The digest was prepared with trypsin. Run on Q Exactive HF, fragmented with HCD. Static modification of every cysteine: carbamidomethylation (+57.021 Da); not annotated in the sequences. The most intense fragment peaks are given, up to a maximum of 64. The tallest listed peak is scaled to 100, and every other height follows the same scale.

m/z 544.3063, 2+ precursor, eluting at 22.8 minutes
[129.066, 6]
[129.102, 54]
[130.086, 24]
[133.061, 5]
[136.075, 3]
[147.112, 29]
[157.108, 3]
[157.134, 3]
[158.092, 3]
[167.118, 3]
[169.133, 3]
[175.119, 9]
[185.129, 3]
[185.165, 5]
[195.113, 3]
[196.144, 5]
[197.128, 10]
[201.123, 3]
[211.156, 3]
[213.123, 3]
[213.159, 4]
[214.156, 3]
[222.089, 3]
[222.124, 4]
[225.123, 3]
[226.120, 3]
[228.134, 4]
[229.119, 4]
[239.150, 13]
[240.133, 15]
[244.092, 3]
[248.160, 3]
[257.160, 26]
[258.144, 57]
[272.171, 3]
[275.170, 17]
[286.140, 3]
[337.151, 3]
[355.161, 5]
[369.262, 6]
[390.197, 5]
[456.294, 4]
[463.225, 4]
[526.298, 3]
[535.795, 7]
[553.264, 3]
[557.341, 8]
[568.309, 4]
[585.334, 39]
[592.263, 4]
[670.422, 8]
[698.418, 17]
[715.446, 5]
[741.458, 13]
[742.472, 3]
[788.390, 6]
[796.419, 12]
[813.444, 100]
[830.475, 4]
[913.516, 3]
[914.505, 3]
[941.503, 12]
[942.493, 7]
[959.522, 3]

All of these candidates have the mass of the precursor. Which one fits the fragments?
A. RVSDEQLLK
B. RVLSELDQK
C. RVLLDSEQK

Select B (RVLSELDQK). Looking at matched b and y ions, we get 2 for A, 9 for B and 5 for C.

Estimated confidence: 99%
Assigned peaks:
y1-H2O: 129.102
y1-NH3: 130.086
y1: 147.112
int. VL-CO: 185.165
int. LS: 201.123
int. VL: 213.159
int. LD: 229.119
b2-NH3: 239.150
int. DQ: 244.092
y2-H2O: 257.160
y2-NH3: 258.144
y2: 275.170
b3: 369.262
y3: 390.197
b4: 456.294
prec-NH3++: 535.795
a5: 557.341
b5-NH3: 568.309
b5: 585.334
a6: 670.422
b6: 698.418
b7-NH3: 796.419
b7: 813.444
b8: 941.503